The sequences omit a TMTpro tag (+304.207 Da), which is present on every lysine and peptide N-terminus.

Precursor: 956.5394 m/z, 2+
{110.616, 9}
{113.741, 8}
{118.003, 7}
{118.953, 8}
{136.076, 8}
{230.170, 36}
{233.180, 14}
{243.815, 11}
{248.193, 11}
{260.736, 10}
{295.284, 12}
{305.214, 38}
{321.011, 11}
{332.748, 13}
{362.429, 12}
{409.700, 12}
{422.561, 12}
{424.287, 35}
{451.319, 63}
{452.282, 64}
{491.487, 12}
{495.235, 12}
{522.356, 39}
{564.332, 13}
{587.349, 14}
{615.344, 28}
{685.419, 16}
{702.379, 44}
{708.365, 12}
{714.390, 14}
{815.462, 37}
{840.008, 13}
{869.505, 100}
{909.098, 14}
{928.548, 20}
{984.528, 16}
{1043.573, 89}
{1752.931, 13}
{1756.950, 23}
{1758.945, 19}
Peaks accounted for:
451.319	y1
522.356	y2
685.419	y3
869.505	y5
984.528	y6
452.282	b1
615.344	b2
702.379	b3
815.462	b4
928.548	b5
1043.573	b6
424.287	a1
587.349	a2
136.076	Y immonium
305.214	tag ion
Interpretation: FYSLLDPSYAK - confident, 99%
PTMs: only the fixed ones
Monoisotopic mass: 1911.0639 Da
Error: +0.2 ppm
Cleavages seen: 9 of 10
Protein: Dolichyl-diphosphooligosaccharide--protein glycosyltransferase subunit STT3A (Stt3a, P46978)
Protein positions: 330-340
Species: Mus musculus
Observed mass: 1911.064 Da
Residues the ladder does not order: P7-S8

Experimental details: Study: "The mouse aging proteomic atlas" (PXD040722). This sample is of Mus musculus origin. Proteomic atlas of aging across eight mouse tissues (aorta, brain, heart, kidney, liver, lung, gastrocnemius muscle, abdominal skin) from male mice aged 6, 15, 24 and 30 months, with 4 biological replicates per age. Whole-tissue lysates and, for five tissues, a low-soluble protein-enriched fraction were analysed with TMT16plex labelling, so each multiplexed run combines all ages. Conditions of this sample: strain: C57BL/6J; genotype: wild type; mixed in run: ages 6, 15, 24 and 30 months. The digesting enzyme was trypsin. Measurements were performed with Orbitrap Fusion Lumos as the instrument.